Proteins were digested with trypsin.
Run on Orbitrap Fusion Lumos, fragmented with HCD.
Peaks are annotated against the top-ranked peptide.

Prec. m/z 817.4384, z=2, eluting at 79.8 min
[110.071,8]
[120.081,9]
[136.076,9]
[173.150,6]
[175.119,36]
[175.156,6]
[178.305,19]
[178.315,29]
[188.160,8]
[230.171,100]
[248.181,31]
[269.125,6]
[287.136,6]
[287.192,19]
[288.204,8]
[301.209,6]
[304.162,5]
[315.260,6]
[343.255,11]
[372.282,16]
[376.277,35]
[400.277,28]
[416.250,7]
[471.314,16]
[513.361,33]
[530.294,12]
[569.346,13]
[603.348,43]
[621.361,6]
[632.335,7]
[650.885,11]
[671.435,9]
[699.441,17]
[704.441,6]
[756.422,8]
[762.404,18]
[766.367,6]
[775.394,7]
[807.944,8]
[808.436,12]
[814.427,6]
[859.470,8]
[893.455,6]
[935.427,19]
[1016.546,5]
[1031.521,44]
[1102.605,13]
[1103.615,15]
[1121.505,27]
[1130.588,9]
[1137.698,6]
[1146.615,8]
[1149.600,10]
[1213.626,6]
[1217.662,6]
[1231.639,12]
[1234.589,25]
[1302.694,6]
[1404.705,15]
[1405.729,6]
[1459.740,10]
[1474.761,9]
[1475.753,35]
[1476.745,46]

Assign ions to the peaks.
175.119 = y1, 230.171 = cleaved tag, 287.136 = y2-NH3, 287.192 = b1, 304.162 = y2, 372.282 = a2, 400.277 = b2, 513.361 = b3, 603.348 = y5, 699.441 = b4, 775.394 = y7, 808.436 = precursor-H2O++, 859.470 = b5, 935.427 = y8, 1031.521 = b7, 1121.505 = y9, 1130.588 = b8, 1213.626 = b9-H2O, 1231.639 = b9, 1234.589 = y10, 1459.740 = b11

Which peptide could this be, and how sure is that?
1. [TMT6plex]-GILWC[Carbamidomethyl]GDVTVER, probability 90%

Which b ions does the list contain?
b1, b2, b3, b4, b5, b7, b8, b9 and b11.

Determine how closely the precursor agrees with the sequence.
Using the theoretical m/z of 817.4321, one obtains an error of +7.7 ppm.

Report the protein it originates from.
Senescence/dehydration-associated protein At3g51250 (At3g51250, Q9SD22), residues 279 to 290; number of other genes with the same peptide: 3.